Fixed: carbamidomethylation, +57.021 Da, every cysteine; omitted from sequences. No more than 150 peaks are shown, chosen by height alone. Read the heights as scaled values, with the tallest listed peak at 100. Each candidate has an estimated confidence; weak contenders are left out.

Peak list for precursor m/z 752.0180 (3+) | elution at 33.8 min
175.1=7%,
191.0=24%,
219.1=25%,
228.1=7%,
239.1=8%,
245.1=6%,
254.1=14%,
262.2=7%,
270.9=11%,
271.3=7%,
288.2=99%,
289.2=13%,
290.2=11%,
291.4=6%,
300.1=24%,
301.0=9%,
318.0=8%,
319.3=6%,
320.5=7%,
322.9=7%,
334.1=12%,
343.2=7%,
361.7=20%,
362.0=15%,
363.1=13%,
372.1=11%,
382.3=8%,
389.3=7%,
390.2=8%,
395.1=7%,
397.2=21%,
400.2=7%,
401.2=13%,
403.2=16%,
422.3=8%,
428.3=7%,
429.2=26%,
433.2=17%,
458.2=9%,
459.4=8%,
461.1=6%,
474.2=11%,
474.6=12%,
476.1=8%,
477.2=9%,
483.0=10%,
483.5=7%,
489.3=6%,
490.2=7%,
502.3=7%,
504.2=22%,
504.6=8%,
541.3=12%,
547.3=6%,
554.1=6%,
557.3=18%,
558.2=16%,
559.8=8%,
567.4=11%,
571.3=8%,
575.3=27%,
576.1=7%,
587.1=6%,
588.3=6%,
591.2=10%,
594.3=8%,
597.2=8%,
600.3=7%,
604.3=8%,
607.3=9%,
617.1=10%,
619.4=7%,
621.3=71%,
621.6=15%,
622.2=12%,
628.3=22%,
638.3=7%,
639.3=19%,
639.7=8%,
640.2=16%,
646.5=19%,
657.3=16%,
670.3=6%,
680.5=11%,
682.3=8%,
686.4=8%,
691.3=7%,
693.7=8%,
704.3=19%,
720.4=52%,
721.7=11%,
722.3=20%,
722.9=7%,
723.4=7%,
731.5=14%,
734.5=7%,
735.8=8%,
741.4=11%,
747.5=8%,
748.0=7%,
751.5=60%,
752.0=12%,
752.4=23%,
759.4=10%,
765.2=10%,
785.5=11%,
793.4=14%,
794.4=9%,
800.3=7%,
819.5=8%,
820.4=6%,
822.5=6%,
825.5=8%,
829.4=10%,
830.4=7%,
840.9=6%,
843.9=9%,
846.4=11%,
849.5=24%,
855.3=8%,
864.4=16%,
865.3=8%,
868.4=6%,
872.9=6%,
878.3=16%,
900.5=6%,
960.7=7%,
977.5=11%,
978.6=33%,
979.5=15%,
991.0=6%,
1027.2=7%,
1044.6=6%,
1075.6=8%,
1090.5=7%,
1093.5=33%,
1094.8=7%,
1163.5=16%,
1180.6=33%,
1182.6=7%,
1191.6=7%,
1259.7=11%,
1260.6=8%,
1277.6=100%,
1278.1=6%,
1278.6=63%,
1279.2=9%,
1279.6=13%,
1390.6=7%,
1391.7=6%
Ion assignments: 175.1 = y1 | 288.2 = y2 | 403.2 = y3 | 474.2 = y4 | 621.3 = y5 | 720.4 = y6 | 849.5 = y7 | 978.6 = y8 | 1093.5 = y9 | 1180.6 = y10 | 1277.6 = y11 | 639.7 = y11 2+ | 731.5 = y13 2+ | 219.1 = b2 | 476.1 = b5 | 575.3 = b6 | 722.3 = b7 | 793.4 = b8 | 864.4 = b9 | 977.5 = b10 | 489.3 = b10 2+ | 604.3 = y5-NH3 | 1163.5 = y10-NH3 | 343.2 = b4-H2O | 458.2 = b5-H2O | 704.3 = b7-H2O | 191.0 = a2 | 262.2 = a3 | 576.1 = b6 13C | 794.4 = b8 13C | 865.3 = b9 13C | 979.5 = y8 13C
Candidates, best first: {"SMAADVM[Oxidation]AALPSDEEVFADLR": 0.99}
Formula: C95H152N24O35S2
Theoretical neutral mass: 2253.0293 Da
Precursor error: +1.3 ppm
Matched intensity: 38%
Cleavages seen: 17 of 20
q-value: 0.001
From protein: Uncharacterized protein (CHLRE_16g659950v5, A8J8M5)
Location: 229-249
Species: Chlamydomonas reinhardtii

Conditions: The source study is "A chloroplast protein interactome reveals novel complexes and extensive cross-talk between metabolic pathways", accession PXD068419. Sampled organism(s): Chlamydomonas reinhardtii. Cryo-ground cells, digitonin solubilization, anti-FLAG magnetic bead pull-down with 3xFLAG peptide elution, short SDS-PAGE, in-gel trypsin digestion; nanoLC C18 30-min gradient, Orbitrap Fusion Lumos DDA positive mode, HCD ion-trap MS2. Conditions of this sample: material: cells; genotype: expressing Venus-3xFLAG-tagged chloroplast protein; treatment: anti-FLAG affinity purification; medium: TP medium, air bubbling, 150 umol photons m-2 s-1 light; extract: FLAG pull-down eluate, in-gel tryptic digest. Protease: trypsin. Run on Orbitrap Fusion Lumos. Fragment masses are of low resolution, good to about 0.5 m/z.